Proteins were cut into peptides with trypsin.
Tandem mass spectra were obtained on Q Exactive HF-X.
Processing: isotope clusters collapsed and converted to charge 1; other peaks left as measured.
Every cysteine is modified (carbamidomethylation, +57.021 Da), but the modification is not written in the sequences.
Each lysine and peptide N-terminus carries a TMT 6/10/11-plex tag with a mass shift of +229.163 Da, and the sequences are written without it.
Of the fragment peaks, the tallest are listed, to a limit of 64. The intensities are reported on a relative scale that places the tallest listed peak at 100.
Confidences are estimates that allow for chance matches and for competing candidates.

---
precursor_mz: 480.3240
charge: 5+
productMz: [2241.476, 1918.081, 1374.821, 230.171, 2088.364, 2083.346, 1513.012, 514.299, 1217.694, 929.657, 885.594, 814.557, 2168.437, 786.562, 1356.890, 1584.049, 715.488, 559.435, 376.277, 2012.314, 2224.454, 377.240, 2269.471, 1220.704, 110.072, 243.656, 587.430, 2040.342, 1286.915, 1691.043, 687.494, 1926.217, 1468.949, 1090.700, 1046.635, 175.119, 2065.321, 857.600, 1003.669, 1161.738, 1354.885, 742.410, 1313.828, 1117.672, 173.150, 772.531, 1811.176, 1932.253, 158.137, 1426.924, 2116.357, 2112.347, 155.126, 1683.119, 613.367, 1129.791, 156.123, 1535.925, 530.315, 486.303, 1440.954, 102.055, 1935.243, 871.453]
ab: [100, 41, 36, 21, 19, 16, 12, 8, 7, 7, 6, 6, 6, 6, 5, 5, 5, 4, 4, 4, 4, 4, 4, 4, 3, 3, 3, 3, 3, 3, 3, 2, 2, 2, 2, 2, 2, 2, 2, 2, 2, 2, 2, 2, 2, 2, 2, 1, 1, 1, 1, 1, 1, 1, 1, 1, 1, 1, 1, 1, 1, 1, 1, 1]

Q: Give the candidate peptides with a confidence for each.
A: KQVAPEKPVKK
Assignment confidence: 99%

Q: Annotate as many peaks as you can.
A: 230.17 intact tag, 1513.01 y(7), 929.66 y(4), 885.59 b(4), 814.56 b(3), 786.56 a(3), 1584.05 y(8), 715.49 b(2), 559.44 a(1), 376.28 y(1), 587.43 b(1), 1286.92 y(5), 687.49 a(2), 1468.95 b(7), 857.60 a(4), 1811.18 y(10), 1683.12 y(9), 1440.95 a(7), 102.06 E immonium